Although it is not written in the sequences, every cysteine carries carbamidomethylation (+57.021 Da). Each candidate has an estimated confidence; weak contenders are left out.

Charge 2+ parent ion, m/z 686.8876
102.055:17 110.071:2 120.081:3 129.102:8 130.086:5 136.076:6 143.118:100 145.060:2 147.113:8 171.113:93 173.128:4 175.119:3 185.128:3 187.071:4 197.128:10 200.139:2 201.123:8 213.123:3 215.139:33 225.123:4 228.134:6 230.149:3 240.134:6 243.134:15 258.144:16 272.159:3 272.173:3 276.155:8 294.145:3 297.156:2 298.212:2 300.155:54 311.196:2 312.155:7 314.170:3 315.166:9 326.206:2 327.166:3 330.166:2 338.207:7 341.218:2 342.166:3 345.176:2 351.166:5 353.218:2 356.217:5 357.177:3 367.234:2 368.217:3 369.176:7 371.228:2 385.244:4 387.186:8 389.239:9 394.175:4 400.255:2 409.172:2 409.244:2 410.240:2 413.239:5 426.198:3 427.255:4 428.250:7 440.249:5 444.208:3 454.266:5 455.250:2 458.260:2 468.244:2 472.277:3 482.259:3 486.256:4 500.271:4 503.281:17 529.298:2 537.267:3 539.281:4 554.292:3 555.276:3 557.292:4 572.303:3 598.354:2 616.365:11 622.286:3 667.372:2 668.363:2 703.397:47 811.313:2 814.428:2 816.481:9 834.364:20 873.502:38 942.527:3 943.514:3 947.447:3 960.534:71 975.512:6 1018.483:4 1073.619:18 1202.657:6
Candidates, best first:
1) GIEISGISLNLEK	0.99
Mods: none
Elemental formula: C60H105N15O21
Calculated mass: 1371.7609 Da
Explained intensity: 80%
Bonds covered: 11 of 12
From protein: Dihydrolipoyl dehydrogenase (dldh, A0A8P4GCD7)
Taxon: Dicentrarchus labrax
Order not shown by the fragments: G1-I2
What each peak is:
y1: 147.113
y2: 276.155
y3: 389.239
y4: 503.281
y5: 616.365
y6: 703.397
y7: 816.481
y8: 873.502
y9: 960.534
y10: 1073.619
y11: 1202.657
b2: 171.113
b3: 300.155
b4: 413.239
b5: 500.271
b6: 557.292
y1-H2O: 129.102
y1-NH3: 130.086
y2-H2O: 258.144
y3-H2O: 371.228
y4-NH3: 486.256
y5-H2O: 598.354
y8-H2O++: 428.250
y9-H2O: 942.527
y9-NH3: 943.514
b5-H2O: 482.259
b6-H2O: 539.281
a2: 143.118
a3: 272.159
a4: 385.244
a5: 472.277
a6: 529.298
int SG: 145.060
int IS-CO: 173.128
int LN-CO: 200.139
int IS: 201.123
int IE-CO: 215.139
int IE-H2O: 225.123
int LN: 228.134
int IE: 243.134
int SLN-H2O: 297.156
int EIS-H2O: 312.155
int SLN: 315.166
int EIS: 330.166
int IEI-H2O: 338.207
int LNL: 341.218
int SGIS: 345.176
int IEI: 356.217
int NLE: 357.177
int EISG: 387.186
imm(E): 102.055

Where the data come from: Taxonomy: Dicentrarchus labrax. Peptides were generated by digestion with trypsin. Acquisition was done on Q Exactive.